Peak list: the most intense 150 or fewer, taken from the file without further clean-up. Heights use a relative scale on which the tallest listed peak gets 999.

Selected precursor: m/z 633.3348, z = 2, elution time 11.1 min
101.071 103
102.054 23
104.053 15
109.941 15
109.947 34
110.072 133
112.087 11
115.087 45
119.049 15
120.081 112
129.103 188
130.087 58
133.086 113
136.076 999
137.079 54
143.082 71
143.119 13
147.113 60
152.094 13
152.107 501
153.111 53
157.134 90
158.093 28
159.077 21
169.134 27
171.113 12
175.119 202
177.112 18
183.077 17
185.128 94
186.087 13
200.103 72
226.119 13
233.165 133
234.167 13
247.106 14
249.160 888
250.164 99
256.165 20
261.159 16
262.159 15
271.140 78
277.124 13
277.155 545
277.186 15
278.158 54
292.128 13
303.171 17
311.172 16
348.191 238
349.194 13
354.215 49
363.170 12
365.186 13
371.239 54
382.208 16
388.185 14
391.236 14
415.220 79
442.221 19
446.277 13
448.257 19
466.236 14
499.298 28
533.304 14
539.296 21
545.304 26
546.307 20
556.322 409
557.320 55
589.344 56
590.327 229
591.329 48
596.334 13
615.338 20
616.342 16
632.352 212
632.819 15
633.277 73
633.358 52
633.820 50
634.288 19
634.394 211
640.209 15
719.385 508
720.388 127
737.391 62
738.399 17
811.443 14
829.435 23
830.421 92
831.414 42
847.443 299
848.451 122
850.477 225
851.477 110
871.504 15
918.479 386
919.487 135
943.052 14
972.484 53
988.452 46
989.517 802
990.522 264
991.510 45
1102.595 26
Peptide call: YLAAQYGQK[+68.0262]R
Confidence: 99%
Other possibilities: nothing close
Molecular formula: C58H88N16O16
Monoisotopic mass: 1264.6564 Da
Bonds covered: 9 of 9
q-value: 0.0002
Taxon: Escherichia coli
Order not fixed by the main ion series: none
Labelled peaks: 101.07 (immonium Q), 112.09 (immonium R-NH3), 115.09 (internal AA-CO), 136.08 (immonium Y), 137.08 (immonium Y isotope), 143.08 (internal AA), 157.13 (internal LA-CO), 158.09 (y1-NH3), 175.12 (y1), 185.13 (internal LA), 186.09 (internal GQ), 200.10 (internal AQ), 249.16 (a2), 250.16 (a2 isotope), 256.17 (internal LAA), 271.14 (internal AAQ), 277.16 (b2), 278.16 (b2 isotope), 292.13 (internal QY), 348.19 (b3), 349.19 (b3 isotope), 354.22 (y2-NH3), 371.24 (y2), 382.21 (internal GQK[+68.0262]), 499.30 (y3), 539.30 (y4-NH3), 556.32 (y4), 557.32 (y4 isotope), 719.39 (y5), 720.39 (y5 isotope), 830.42 (y6-NH3), 847.44 (y6), 848.45 (y6 isotope), 918.48 (y7), 919.49 (y7 isotope), 972.48 (y8-NH3), 989.52 (y8), 990.52 (y8 isotope), 1102.60 (y9)

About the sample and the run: The biological source of the sample is Escherichia coli. Digestion was done with trypsin. Instrument: Q Exactive (fragmentation by HCD).